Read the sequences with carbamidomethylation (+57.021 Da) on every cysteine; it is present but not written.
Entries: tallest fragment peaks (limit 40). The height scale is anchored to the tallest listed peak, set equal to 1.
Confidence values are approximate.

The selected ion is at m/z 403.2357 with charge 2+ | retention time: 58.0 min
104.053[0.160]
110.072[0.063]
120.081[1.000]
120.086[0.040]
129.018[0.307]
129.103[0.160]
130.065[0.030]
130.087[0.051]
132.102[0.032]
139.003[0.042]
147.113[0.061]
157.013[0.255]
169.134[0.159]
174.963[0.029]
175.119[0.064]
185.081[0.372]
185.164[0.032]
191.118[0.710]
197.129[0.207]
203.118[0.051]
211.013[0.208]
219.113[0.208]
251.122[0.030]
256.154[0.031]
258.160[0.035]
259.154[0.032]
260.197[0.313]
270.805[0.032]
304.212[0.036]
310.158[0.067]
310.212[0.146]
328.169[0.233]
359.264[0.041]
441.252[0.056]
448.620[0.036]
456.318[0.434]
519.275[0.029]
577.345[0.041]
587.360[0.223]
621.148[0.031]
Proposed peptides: {"AFMPVLK": "99%"}
Mods: none
Precursor mass error: +0.1 ppm
Backbone bonds with an ion: 5 of 6
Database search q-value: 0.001
Source protein: Protein transport protein Sec31A (SEC31A, O94979)
Location: 1203-1209
Taxon: Homo sapiens
Cleavage: one end was not made by the enzyme
Stretches of unproven order: A1-F2
Annotation: M immonium (104.053) | F immonium (120.081) | y1-H2O+ (129.103) | y1-NH3+ (130.087) | y1+ (147.113) | int. PV-CO (169.134) | a2+ (191.118) | int. PV (197.129) | b2+ (219.113) | y2+ (260.197) | int. PVL (310.212) | int. MPV (328.169) | y3+ (359.264) | int. MPVL (441.252) | y4+ (456.318) | y5+ (587.360)

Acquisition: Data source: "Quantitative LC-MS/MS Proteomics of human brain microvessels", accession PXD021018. The biological material was derived from Homo sapiens. Sample conditions: material: brain microvessels; extract: tryptic peptides (FASP). Cleavage enzyme: trypsin. Acquisition: HCD on Q Exactive HF.